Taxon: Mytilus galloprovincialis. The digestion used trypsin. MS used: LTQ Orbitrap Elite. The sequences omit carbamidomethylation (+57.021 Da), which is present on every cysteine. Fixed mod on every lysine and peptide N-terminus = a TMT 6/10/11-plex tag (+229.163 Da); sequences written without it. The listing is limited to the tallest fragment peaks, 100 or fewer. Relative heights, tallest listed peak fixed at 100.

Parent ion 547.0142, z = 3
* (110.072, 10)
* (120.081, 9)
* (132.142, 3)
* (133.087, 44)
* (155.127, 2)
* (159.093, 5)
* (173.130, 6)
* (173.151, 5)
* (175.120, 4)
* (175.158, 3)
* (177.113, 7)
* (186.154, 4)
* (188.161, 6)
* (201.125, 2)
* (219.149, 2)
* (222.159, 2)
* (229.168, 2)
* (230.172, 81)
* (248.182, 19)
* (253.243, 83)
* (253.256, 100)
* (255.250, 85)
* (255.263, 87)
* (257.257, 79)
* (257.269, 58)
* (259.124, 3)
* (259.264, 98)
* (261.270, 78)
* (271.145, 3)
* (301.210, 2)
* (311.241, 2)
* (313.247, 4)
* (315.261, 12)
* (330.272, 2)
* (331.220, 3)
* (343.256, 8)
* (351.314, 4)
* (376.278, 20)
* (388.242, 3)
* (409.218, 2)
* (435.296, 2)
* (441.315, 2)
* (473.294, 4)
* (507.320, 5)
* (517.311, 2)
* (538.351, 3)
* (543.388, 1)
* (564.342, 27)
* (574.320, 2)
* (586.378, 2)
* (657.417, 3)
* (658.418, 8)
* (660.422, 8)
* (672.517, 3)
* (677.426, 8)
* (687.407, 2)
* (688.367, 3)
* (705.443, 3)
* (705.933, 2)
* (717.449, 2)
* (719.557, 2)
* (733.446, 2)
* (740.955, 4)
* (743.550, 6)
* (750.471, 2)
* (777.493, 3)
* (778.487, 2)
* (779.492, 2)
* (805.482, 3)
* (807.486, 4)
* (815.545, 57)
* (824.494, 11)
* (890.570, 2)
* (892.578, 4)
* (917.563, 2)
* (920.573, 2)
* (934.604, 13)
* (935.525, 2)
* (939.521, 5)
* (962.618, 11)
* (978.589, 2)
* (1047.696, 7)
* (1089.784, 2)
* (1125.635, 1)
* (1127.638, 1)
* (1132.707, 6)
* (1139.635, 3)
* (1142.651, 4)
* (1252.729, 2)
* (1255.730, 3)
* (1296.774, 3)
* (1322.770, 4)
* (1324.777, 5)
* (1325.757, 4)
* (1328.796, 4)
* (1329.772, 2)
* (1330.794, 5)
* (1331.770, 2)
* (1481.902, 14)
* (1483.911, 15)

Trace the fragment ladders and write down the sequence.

The precursor at m/z 547.0142 with charge 3+ has a neutral mass of 1638.021 Da.

y series, read from the C-terminus, starting from water plus a proton (19.018):
y1 376.278: +357.260 = K(+229.16)
y2 507.320: +131.042 = M
y3 564.342: +57.022 = G
y4 677.426: +113.084 = L/I
y5 824.494: +147.068 = F
y6 939.521: +115.027 = D
y7 1296.774: +357.253 = K(+229.16)
From the last y ion up to MH+: 342.25 = L/I with the terminal +229.16

We read the b series from the N-terminus, starting from a proton (1.007):
b1 343.256: +342.249 = L/I with the terminal +229.16
b3 815.545: +472.289 = perhaps D + K(+229.16) (order unknown)
b4 962.618: +147.073 = F

The match is IKDFIGMK (calculated mass 1638.015 Da). The ladders do not distinguish L from I.

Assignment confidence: firm, 99%
Peaks accounted for: F immonium at 120.081; cleaved tag at 230.172; a1 at 315.261; b1 at 343.256; y1 at 376.278; b4-NH3²⁺ at 473.294; y2 at 507.320; b5²⁺ at 538.351; y3 at 564.342; a2 at 672.517; y4 at 677.426; b3 at 815.545; y5 at 824.494; y6 at 939.521; b4 at 962.618; y7 at 1296.774